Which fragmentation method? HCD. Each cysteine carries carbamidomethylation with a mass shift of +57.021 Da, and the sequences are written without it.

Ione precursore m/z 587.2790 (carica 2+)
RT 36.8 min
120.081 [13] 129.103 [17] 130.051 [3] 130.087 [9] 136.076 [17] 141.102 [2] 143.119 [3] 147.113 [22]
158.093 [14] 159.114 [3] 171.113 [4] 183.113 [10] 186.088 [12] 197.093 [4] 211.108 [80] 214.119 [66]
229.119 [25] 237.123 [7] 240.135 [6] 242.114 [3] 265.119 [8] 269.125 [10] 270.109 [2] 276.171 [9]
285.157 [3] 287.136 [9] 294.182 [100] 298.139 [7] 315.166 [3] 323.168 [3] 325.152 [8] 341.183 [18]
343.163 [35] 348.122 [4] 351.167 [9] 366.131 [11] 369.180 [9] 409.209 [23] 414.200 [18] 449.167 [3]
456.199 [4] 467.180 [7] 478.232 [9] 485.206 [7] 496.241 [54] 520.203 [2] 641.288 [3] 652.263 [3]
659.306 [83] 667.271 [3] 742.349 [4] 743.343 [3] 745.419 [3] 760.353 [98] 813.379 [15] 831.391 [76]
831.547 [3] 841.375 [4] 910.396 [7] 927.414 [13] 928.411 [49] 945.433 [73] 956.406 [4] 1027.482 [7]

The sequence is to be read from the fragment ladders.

The precursor ion (m/z 587.2790, charge 2+) has a neutral mass of 1172.543 Da.

Reading from the C-terminal end, the y series starts at water plus a proton (19.018):
y1 147.113: +128.095 = K
y2 294.182: +147.069 = F
y3 409.209: +115.027 = D
y4 496.241: +87.032 = S
y5 659.306: +163.065 = Y
y6 760.353: +101.047 = T
y7 831.391: +71.038 = A
y8 945.433: +114.042 = N
Intact peptide (MH+) less the final y ion: 228.12 = tentatively D + L/I, or E + V, order unknown

Starting from a proton (1.007), the b series reads from the N-terminus:
b1 130.051: +129.044 = a gap consistent with E
b2 229.119: +99.068 = V
b3 343.163: +114.044 = N
b4 414.200: +71.037 = A

Putting the steps together: [129.044 Da]VNATYSDFK. This is not a full sequence.

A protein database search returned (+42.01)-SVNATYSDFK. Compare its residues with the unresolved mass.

129.044 Da is (+42.01)-S, whose residues add up to 129.043.
Calculated mass 1172.535 Da; observed 1172.543 Da.

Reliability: 99%
Fragment annotation: immonium F at 120.081, y1-H2O at 129.103, b1 at 130.051, y1-NH3 at 130.087, immonium Y at 136.076, y1 at 147.113, internal NA-CO at 158.093, internal NA at 186.088, b2-H2O at 211.108, internal VN at 214.119, b2 at 229.119, internal TY-CO at 237.123, internal TY at 265.119, internal NAT-H2O at 269.125, y2-H2O at 276.171, internal VNA at 285.157, internal NAT at 287.136, y2 at 294.182, a3 at 315.166, b3-H2O at 325.152, b3 at 343.163, internal YSD-H2O at 348.122, internal YSD at 366.131, y3 at 409.209, b4 at 414.200, internal TYSD at 467.180, y4-H2O at 478.232, y4 at 496.241, y5 at 659.306, y6-H2O at 742.349, y6 at 760.353, y7-H2O at 813.379, y7 at 831.391, y8-NH3 at 928.411, y8 at 945.433, y9-NH3 at 1027.482